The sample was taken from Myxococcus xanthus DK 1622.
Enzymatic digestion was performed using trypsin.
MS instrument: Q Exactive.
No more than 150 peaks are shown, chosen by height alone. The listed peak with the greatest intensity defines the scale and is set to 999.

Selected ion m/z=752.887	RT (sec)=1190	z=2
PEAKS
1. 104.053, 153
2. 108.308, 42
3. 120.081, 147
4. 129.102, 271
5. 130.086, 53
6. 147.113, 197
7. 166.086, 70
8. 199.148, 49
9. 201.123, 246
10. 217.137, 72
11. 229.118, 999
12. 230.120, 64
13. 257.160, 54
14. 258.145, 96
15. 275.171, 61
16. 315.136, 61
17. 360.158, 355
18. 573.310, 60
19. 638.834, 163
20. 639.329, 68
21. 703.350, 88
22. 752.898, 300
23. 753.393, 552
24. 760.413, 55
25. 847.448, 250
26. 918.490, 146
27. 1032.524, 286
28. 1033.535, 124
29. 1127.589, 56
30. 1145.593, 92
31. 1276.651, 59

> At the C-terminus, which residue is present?
Lysine, i.e. K.

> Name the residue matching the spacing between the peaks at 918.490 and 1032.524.
Observed difference: 114.034. Matching residue: asparagine (N). Residue mass: 114.043.

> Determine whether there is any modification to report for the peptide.
Nope.

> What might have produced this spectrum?
1) VEMLNASKEDLQK (0.99)

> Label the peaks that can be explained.
229.118 b2 | 360.158 b3 | 1032.524 y9 | 129.102 y1-H2O | 847.448 y7 | 201.123 a2 | 147.113 y1 | 638.834 y11++ | 104.053 immonium M | 918.490 y8 | 1033.535 y9 13C | 258.145 y2-NH3 | 703.350 y12++ | 230.120 b2 13C | 275.171 y2 | 573.310 y10++ | 1276.651 y11 | 1127.589 y10-H2O | 760.413 y6 | 257.160 y2-H2O | 130.086 y1-NH3

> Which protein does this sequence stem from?
Type VI secretion protein (MXAN_4808, Q1D304), residues 116 to 128.

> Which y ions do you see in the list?
y1, y2, y6, y7, y8, y9, y10, y11 and y12.